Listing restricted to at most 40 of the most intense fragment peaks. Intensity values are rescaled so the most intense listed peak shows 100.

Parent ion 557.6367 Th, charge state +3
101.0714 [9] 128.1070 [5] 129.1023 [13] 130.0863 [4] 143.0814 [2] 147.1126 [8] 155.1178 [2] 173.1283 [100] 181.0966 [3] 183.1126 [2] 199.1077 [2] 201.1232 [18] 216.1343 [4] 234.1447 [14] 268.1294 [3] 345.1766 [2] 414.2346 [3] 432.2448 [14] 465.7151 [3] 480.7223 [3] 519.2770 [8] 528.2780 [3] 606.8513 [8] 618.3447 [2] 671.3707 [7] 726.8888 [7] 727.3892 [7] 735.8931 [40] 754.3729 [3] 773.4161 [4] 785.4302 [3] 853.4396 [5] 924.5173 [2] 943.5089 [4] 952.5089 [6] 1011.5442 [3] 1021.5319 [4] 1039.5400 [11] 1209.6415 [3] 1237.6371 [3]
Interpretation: TVEELRPEVVSPTSK
Match probability: 0.99
Modifications: none
Elemental formula: C72H123N19O26
Intensity explained: 79%
Cleavages seen: 10 of 14
Protein: Small ribosomal subunit protein RACK1 (Rack1, O18640)
Precursor neutral mass: 1669.888 Da
Peak assignments:
| m/z | ion |
|---|---|
| 129.1023 | y1-18 |
| 130.0863 | y1-17 |
| 147.1126 | y1 |
| 173.1283 | a2 |
| 181.0966 | int(PT-18) |
| 183.1126 | b2-18 |
| 199.1077 | int(PT) |
| 201.1232 | b2 |
| 216.1343 | y2-18 |
| 234.1447 | y2 |
| 414.2346 | y4-18 |
| 432.2448 | y4 |
| 519.2770 | y5 |
| 528.2780 | int(EELR) |
| 606.8513 | y11^2 |
| 618.3447 | y6 |
| 671.3707 | y12^2 |
| 726.8888 | y13-18^2 |
| 727.3892 | y13-18^2 isotope |
| 735.8931 | y13^2 |
| 785.4302 | y14^2 |
| 943.5089 | y9 |

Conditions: Organism(s): Drosophila melanogaster. Proteins were proteolysed with trypsin. Spectra were acquired by HCD fragmentation; the instrument was Q Exactive.